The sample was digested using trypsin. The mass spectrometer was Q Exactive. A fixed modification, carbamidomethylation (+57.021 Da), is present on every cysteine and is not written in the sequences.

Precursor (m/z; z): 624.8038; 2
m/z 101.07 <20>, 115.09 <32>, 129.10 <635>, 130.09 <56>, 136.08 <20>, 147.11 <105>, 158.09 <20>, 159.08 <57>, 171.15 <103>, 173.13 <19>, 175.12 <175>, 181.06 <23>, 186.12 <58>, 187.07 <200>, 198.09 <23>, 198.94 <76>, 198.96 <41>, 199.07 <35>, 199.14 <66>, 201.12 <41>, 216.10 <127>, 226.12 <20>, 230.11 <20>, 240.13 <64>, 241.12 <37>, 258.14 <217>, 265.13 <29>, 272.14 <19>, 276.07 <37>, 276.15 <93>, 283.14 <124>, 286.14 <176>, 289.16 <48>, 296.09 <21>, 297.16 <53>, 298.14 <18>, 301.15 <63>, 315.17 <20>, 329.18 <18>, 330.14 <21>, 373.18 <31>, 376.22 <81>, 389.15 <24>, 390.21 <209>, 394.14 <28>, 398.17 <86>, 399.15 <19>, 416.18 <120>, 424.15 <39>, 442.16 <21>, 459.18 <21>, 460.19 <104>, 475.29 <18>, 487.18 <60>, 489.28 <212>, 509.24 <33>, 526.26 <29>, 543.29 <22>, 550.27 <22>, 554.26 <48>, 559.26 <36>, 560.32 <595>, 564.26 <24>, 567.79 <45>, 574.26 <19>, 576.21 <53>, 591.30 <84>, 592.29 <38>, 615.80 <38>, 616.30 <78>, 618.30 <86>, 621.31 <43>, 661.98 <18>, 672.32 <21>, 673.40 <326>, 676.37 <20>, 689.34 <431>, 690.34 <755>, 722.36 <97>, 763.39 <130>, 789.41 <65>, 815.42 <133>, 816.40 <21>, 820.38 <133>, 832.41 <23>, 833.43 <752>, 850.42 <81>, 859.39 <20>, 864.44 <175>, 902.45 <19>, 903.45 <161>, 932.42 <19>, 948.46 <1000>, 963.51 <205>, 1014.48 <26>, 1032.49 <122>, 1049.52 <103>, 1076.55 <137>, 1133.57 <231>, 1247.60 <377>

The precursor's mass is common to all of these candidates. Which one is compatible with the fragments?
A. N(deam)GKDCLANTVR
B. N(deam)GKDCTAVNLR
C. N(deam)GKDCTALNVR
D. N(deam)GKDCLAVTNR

D
Matched ions (b and y): 11 for A, 9 for B, 9 for C and 14 for D.

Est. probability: 0.98
What each peak is: {"158.09": "y1-NH3", "173.13": "int. VT-CO", "175.12": "y1", "186.12": "int. GK", "198.09": "int. TN-H2O", "201.12": "int. VT", "216.10": "int. TN", "272.14": "y2-NH3", "276.07": "int. DC", "283.14": "b3-H2O", "289.16": "y2", "297.16": "int. VTN-H2O", "301.15": "b3", "315.17": "int. VTN", "373.18": "y3-NH3", "389.15": "int. DCL", "390.21": "y3", "398.17": "b4-H2O", "399.15": "b4-NH3", "416.18": "b4", "460.19": "int. DCLA", "489.28": "y4", "543.29": "y5-NH3", "560.32": "y5", "576.21": "b5", "615.80": "parent-H2O++", "616.30": "parent-NH3++", "673.40": "y6", "815.42": "y7-H2O", "816.40": "y7-NH3", "833.43": "y7", "859.39": "b8", "948.46": "y8", "1076.55": "y9", "1133.57": "y10"}